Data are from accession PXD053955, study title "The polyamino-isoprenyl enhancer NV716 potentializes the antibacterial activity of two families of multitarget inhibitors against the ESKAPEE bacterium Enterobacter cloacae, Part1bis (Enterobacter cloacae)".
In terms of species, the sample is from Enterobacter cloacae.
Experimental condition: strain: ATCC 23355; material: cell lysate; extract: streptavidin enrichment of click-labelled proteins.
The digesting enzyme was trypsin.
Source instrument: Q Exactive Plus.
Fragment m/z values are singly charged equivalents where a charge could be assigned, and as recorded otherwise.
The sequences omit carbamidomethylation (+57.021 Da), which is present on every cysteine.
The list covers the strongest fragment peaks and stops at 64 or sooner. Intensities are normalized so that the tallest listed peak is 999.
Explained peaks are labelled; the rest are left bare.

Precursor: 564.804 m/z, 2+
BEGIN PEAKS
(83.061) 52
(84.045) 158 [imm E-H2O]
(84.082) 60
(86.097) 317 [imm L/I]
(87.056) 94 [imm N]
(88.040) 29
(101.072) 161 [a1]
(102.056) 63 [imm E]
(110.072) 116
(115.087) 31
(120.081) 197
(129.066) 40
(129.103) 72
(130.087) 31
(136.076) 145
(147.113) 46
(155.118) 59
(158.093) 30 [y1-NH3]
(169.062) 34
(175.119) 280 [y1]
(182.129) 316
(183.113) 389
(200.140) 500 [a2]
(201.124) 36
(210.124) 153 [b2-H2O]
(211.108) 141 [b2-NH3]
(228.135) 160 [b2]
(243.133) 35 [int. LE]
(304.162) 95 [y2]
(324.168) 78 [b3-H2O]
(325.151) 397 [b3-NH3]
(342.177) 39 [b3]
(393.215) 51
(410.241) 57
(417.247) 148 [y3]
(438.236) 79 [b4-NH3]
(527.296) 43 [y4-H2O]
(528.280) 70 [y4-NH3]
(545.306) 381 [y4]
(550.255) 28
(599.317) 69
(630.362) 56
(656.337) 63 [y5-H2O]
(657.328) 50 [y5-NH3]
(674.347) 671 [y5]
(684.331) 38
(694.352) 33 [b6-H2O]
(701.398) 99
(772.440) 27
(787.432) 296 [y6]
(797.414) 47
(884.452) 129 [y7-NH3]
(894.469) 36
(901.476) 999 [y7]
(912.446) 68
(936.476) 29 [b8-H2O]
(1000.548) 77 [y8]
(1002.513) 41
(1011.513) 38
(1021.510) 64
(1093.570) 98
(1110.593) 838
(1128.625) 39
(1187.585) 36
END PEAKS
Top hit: QVNLEQLER (prob. 99%)
Modifications: none
Molecular formula: C47H81N15O17
Calculated monoisotopic mass: 1127.5935 Da
Intensity explained: 63%
Bond coverage: 8 of 8
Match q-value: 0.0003
Precursor neutral mass: 1127.593 Da
Order not shown by the fragments: none